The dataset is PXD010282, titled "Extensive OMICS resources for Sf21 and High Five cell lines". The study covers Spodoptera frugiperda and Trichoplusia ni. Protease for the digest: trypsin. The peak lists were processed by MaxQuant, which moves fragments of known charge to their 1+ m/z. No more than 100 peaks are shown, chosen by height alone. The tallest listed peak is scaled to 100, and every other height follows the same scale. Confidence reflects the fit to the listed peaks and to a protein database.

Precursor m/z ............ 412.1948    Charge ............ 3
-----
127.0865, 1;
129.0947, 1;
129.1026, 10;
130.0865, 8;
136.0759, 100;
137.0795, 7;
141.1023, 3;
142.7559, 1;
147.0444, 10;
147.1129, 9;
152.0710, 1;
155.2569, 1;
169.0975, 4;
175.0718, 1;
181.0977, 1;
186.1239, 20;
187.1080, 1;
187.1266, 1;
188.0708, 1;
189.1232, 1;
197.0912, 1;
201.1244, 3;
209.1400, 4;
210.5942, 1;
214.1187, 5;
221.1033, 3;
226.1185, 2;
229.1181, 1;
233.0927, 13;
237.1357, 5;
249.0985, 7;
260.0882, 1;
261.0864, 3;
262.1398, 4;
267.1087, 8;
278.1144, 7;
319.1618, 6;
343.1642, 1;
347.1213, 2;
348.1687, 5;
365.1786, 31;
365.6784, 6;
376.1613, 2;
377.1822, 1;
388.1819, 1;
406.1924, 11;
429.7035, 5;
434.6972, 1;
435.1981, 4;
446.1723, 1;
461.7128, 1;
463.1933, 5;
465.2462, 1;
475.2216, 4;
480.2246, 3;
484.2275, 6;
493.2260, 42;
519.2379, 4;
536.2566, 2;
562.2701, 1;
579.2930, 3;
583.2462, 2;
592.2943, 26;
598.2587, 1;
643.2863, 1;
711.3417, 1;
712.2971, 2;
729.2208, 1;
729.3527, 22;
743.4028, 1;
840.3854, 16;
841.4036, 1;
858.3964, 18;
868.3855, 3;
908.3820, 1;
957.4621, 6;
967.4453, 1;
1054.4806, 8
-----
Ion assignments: y1 +K = 147.1129, y2 +D = 262.1398, y3 +G = 319.1618, y4 +S = 406.1924, y5 +S = 493.2260, y6 +V = 592.2943, y7 +H = 729.3527, y7++ = 365.1786, y8 +E = 858.3964, y8++ = 429.7035, y9 +V = 957.4621, y10++ +N = 536.2566, b2 +YN = 278.1144, b3 +V = 377.1822, b5 +EH = 643.2863, y1-H2O = 129.1026, y1-NH3 = 130.0865, y4-H2O = 388.1819, y7-H2O = 711.3417, y8-H2O = 840.3854, y10-NH3 = 1054.4806, b2-NH3 = 261.0864, internal VS-H2O = 169.0975, internal SS = 175.0718, internal NV-CO = 186.1239, internal VS = 187.1080, internal VE-CO = 201.1244, internal HV-CO = 209.1400, internal NV = 214.1187, internal VE = 229.1181, internal HV = 237.1357, internal EH-H2O = 249.0985, internal SGD = 260.0882, internal EH = 267.1087, internal NVE = 343.1642, internal SSGD = 347.1213, internal VEHV = 465.2462, imm Y = 136.0759, imm Y 13C = 137.0795, internal NV-CO 13C = 187.1266, y7++ 13C = 365.6784
Ranked matches:
* YNVEHVSSGDK	near certain
Modifications: none
Chemical formula: C52H79N15O20
Calculated monoisotopic mass: 1233.5626 Da
Precursor mass error: -0.0 ppm
Share of listed intensity explained: 82%
Backbone bonds with an ion: 10 of 10
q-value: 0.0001
Order not shown by the fragments: none